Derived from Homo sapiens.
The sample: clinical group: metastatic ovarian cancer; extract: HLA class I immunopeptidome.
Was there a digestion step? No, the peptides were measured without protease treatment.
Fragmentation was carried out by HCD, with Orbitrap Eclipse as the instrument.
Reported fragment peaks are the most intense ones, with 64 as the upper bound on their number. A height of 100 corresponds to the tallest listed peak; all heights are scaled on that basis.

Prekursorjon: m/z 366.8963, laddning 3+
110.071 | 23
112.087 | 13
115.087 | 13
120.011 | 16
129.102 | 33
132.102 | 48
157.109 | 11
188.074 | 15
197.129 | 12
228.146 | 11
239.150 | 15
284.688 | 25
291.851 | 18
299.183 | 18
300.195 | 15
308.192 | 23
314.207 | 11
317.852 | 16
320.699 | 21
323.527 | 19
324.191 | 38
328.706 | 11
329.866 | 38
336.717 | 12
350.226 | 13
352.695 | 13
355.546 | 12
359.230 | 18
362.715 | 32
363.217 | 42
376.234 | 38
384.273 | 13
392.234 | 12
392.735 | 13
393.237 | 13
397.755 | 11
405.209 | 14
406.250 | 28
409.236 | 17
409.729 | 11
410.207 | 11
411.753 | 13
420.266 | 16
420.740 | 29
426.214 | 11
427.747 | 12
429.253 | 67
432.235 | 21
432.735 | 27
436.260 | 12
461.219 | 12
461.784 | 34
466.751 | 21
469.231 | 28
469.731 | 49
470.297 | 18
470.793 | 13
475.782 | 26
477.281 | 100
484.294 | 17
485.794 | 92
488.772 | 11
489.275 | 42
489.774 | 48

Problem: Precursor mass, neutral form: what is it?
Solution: 1097.667 Da = 3 × (m/z − 1.00728).

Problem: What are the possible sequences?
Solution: KVREVRAQL
Probability correct: 99%

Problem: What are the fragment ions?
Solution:
| m/z | ion |
|---|---|
| 477.281 | y8-NH3++ |
| 485.794 | y8++ |
| 132.102 | y1 |
| 376.234 | b6-NH3++ |
| 475.782 | b8-NH3++ |
| 484.294 | b8++ |
| 420.266 | b7++ |
| 112.087 | imm(R-NH3) |
| 384.273 | b3 |
| 411.753 | b7-NH3++ |
| 436.260 | y7++ |
| 427.747 | y7-NH3++ |

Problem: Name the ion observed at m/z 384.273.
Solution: m/z 384.273 = b3; the first 3 residues (KVR), charge 1+.

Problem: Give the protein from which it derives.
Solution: Pre-mRNA-splicing factor ATP-dependent RNA helicase PRP16 (DHX38, Q92620), residues 1040 to 1048.

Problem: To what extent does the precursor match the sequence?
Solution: theoretical_mz=366.8963; error=+0.1 ppm.

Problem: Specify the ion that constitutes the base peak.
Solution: Assignment for m/z 477.281: y8-NH3++, i.e. the last 8 residues (VREVRAQL), charge 2+ after loss of ammonia.